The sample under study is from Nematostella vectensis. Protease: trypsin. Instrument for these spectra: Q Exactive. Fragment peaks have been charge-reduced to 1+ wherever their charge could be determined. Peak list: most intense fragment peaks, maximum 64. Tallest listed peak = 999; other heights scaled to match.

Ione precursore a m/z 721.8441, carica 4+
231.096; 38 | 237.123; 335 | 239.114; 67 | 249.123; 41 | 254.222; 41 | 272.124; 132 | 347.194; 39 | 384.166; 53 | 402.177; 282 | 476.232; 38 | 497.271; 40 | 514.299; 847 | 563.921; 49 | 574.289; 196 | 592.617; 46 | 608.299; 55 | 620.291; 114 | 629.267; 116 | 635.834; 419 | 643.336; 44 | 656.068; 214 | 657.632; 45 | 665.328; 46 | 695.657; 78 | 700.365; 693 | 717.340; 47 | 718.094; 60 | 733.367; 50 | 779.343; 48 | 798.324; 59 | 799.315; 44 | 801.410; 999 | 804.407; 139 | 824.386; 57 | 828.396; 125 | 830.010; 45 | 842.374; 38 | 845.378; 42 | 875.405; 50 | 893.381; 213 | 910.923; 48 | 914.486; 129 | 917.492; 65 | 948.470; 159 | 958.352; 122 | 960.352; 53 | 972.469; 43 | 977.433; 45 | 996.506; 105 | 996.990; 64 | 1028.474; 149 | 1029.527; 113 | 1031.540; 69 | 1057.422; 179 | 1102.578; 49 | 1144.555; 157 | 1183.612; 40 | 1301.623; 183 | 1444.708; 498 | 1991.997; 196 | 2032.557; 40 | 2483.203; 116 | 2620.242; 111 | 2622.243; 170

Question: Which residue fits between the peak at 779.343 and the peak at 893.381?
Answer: The spacing of 114.038 matches asparagine (N), whose residue mass is 114.043.

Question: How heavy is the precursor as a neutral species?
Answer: 2883.347 Da, i.e. (m/z − 1.00728) × 4.

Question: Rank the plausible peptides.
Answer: TYHTEFNPPKEHMKDDITGEPLER (0.99)

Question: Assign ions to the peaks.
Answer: 231.096 = internal-TE, 237.123 = a2, 239.114 = internal-HT, 384.166 = b3-H2O, 402.177 = b3, 497.271 = y4-NH3, 514.299 = y4, 608.299 = b10++, 643.336 = y5, 657.632 = b16+++, 700.365 = y6, 717.340 = precursor-H2O++++, 779.343 = b6, 801.410 = y7, 828.396 = y21+++, 893.381 = b7, 914.486 = y8, 977.433 = b16-NH3++, 996.506 = y17++, 1029.527 = y9, 1144.555 = y10, 1301.623 = y22-H2O++, 1991.997 = y17, 2483.203 = y21, 2620.242 = y22

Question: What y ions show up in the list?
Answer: y4, y5, y6, y7, y8, y9, y10, y17, y21 and y22.

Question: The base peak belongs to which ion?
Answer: m/z 801.410 is assigned as y7, that is, the last 7 residues (TGEPLER), charge 1+.

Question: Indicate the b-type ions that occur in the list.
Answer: b3, b6, b7, b10 and b16.